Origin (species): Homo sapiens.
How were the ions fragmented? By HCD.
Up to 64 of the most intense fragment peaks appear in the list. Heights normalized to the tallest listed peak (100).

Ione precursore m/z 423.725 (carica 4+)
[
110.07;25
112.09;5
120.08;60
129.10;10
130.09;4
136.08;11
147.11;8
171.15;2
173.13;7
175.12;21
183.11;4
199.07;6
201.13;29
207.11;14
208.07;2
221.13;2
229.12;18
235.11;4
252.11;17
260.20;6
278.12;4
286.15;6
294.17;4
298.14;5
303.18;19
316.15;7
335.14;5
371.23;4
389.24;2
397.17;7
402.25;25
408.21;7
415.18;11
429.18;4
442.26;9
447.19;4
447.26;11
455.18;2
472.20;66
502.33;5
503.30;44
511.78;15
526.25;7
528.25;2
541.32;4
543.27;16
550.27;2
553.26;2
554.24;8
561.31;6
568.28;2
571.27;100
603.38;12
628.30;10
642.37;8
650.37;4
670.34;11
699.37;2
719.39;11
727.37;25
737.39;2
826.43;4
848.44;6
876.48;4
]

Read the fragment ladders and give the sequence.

Precursor m/z 423.725 at 4+ works out to 1690.871 Da neutral mass.

Stepping through the y ions from the C-terminus, beginning from water plus a proton (19.018):
y1 175.12: +156.10 = R
y2 303.18: +128.06 = Q
y3 402.25: +99.07 = V
y4 503.30: +101.05 = T
y5 650.37: +147.07 = F
y6 737.39: +87.02 = S
From the final y ion to the whole peptide (MH+): 954.49 = a stretch of undetermined residues

b-ion ladder, read starting at the N-terminus, from a single proton (1.007):
b2 294.17: +293.16 = a gap that fits H + R (order open)
b3 408.21: +114.04 = N
b4 571.27: +163.06 = Y
b5 628.30: +57.03 = G
b6 727.37: +99.07 = V
b7 826.43: +99.06 = V

Between the cleavages of b 826.43 and y 737.39, by the precursor mass: 129.07 = E

Reading, N- to C-terminus: {293.16}NYGVVESFTVQR (unresolved stretches are given as masses).

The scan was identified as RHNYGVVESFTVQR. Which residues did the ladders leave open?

RH accounts for the 293.16 gap (calc. 293.160).
Peptide mass: 1690.854 Da (calculated).

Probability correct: 95%
Not ruled out: HNYGVVESFTVQRR, probability 5%
Fragment assignments, taking the likeliest candidate: Imm-H = 110.07, Imm-R-NH3 = 112.09, Imm-F = 120.08, Imm-Y = 136.08, TV-CO internal = 173.13, y1+ = 175.12, TV-H2O internal = 183.11, TV internal = 201.13, SF-CO internal = 207.11, VE internal = 229.12, SF internal = 235.11, HN internal = 252.11, NY internal = 278.12, y2-NH3+ = 286.15, b2+ = 294.17, VES-H2O internal = 298.14, y2+ = 303.18, VES internal = 316.15, NYG internal = 335.14, y3+ = 402.25, b3+ = 408.21, HNY internal = 415.18, HNYG internal = 472.20, y4+ = 503.30, b4-H2O+ = 553.26, b4-NH3+ = 554.24, y10++ = 561.31, b4+ = 571.27, b5+ = 628.30, y5+ = 650.37, a6+ = 699.37, y6-H2O+ = 719.39, b6+ = 727.37, y6+ = 737.39, b7+ = 826.43, y7-H2O+ = 848.44